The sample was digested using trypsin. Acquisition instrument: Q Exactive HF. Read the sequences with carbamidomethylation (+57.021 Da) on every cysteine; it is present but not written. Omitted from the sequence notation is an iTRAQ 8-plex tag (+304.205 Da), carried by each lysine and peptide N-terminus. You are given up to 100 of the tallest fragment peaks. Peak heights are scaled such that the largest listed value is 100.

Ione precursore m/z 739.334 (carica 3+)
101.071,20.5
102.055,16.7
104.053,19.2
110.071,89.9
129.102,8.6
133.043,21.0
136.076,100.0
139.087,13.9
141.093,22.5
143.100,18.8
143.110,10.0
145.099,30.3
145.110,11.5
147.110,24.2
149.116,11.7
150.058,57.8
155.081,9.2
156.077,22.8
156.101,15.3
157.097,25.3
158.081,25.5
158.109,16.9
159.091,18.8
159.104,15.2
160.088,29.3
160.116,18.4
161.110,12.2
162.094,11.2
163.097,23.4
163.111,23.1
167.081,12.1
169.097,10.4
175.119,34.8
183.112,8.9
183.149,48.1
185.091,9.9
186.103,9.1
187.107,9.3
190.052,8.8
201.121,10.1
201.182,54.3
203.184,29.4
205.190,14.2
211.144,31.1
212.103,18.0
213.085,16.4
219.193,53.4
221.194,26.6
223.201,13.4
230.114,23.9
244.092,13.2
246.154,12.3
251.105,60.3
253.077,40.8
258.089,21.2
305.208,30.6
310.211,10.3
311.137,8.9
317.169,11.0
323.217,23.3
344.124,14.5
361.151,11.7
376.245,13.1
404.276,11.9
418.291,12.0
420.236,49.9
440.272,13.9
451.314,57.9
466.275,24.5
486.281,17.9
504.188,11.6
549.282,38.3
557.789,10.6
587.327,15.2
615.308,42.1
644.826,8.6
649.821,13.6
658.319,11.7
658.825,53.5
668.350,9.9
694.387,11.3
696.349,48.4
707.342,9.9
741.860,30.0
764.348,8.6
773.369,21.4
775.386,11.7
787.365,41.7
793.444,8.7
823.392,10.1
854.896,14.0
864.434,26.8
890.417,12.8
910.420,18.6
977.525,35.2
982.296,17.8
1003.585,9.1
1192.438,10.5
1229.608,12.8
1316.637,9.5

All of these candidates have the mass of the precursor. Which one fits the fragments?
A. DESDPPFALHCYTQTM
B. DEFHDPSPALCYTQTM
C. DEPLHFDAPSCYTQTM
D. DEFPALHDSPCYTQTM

DEFPALHDSPCYTQTM (D). Looking at matched b and y ions, we get 6 for A, 7 for B, 8 for C and 14 for D.

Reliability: very high
Peak labels: 101.071 -> Imm-Q | 102.055 -> Imm-E | 104.053 -> Imm-M | 110.071 -> Imm-H | 133.043 -> Imm-C(cam) | 136.076 -> Imm-Y | 150.058 -> y(1) | 251.105 -> y(2) | 361.151 -> y(3)-H2O | 420.236 -> b(1) | 549.282 -> b(2) | 557.789 -> b(7)++ | 615.308 -> b(8)++ | 649.821 -> b(9)-H2O++ | 658.825 -> b(9)++ | 668.350 -> a(3) | 696.349 -> b(3) | 707.342 -> b(10)++ | 775.386 -> b(4)-H2O | 787.365 -> b(11)++ | 864.434 -> b(5) | 910.420 -> b(13)-H2O++ | 977.525 -> b(6) | 1229.608 -> b(8) | 1316.637 -> b(9)